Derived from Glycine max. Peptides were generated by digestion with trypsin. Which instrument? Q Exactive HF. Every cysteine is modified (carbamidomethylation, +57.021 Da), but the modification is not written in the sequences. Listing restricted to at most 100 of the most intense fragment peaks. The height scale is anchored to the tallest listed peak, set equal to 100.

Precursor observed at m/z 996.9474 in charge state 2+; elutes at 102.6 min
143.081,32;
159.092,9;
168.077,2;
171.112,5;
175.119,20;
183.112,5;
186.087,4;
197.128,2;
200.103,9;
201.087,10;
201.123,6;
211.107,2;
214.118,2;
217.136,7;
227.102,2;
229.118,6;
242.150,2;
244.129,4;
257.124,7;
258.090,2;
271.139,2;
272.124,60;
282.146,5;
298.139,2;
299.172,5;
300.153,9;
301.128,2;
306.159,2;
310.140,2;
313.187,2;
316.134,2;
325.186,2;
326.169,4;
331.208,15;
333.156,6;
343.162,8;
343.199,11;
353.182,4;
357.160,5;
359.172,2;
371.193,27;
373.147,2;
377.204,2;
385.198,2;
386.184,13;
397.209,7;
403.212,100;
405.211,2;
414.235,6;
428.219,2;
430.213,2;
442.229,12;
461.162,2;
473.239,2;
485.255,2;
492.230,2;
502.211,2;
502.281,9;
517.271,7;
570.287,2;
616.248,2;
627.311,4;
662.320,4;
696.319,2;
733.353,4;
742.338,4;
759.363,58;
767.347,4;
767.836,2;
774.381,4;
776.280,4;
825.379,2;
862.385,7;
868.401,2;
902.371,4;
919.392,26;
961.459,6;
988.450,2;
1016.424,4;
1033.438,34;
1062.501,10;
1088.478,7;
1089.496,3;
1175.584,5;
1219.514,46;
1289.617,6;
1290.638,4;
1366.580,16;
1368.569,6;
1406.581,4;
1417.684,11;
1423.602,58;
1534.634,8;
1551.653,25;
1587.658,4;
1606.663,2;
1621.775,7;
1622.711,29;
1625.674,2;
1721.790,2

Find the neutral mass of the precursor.
Multiplying (m/z − 1.00728) by 2 gives a neutral mass of 1991.880 Da.

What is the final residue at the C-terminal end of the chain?
Arginine, i.e. R.

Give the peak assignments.
ion	m/z
y(1)+	175.119
y(2)+	306.159
y(3)+	403.212
y(4)+	502.281
y(6)+	759.363
y(7)+	919.392
y(8)+	1033.438
y(9)+	1219.514
y(10)+	1366.580
y(11)+	1423.602
y(12)+	1551.653
y(13)+	1622.711
b(2)+	143.081
b(3)+	272.124
b(4)+	371.193
b(5)+	442.229
b(6)+	570.287
b(7)+	627.311
b(8)+	774.381
y(3)-H2O+	385.198
y(3)-NH3+	386.184
y(4)-NH3+	485.255
y(6)-NH3+	742.338
y(7)-NH3+	902.371
y(11)-NH3+	1406.581
y(12)-NH3+	1534.634
b(4)-H2O+	353.182
a(3)+	244.129
a(4)+	343.199
a(5)+	414.235
internal VA	171.112
internal QG	186.087
internal VP	197.128
internal AQ	200.103
internal AE	201.087
internal EV-CO	201.123
internal EV-H2O	211.107
internal EV	229.118
internal AQG	257.124
internal CP	258.090
internal AEV-H2O	282.146
internal VAQ	299.172
internal AEV	300.153
internal WN	301.128
internal QGF	333.156
internal PCV	357.160
internal WNC	461.162
imm. W	159.092

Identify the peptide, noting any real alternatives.
#1 AAEVAQGFWNCPCVPMR [99%]

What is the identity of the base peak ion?
The peak at m/z 403.212 is the ion y(3)+, which here means the last 3 residues (PMR), charge 1+.

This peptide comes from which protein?
Ferredoxin-thioredoxin reductase catalytic chain, chloroplastic (FTRC, O49856), residues 92 to 108 (shared; other genes: 1).